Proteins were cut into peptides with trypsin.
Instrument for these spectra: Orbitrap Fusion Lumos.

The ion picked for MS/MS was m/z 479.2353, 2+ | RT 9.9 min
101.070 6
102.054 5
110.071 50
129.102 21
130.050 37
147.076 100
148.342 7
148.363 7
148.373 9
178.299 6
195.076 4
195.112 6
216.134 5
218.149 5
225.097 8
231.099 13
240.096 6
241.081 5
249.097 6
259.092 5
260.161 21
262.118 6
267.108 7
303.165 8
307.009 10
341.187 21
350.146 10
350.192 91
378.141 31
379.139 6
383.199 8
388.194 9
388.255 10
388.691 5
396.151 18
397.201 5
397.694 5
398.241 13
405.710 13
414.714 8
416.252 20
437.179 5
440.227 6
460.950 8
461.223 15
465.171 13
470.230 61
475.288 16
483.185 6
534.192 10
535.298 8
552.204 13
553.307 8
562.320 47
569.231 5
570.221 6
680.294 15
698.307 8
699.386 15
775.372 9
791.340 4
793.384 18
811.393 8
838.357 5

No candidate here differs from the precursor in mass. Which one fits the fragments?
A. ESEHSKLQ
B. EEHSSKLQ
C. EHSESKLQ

Select B (EEHSSKLQ).

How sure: very strong, 99%
Annotated peaks: y1 = 147.08, y2 = 260.16, y3 = 388.26, y4 = 475.29, y5 = 562.32, y6^2 = 350.19, y7^2 = 414.71, b2 = 259.09, b3 = 396.15, b4 = 483.19, b5 = 570.22, b6 = 698.31, b7 = 811.39, y1-NH3 = 130.05, y6-H2O^2 = 341.19, y7-H2O^2 = 405.71, b2-H2O = 241.08, b3-H2O = 378.14, b4-H2O = 465.17, b5-H2O = 552.20, b6-H2O = 680.29, b7-H2O = 793.38, a1 = 102.05, a2 = 231.10, prec-H2O^2 = 470.23, int(SK) = 216.13, int(HS) = 225.10, int(EH-H2O) = 249.10, int(EH) = 267.11, int(SSK) = 303.17, int(SSKL) = 416.25, int(HSSK) = 440.23, Imm-Q = 101.07, Imm-H = 110.07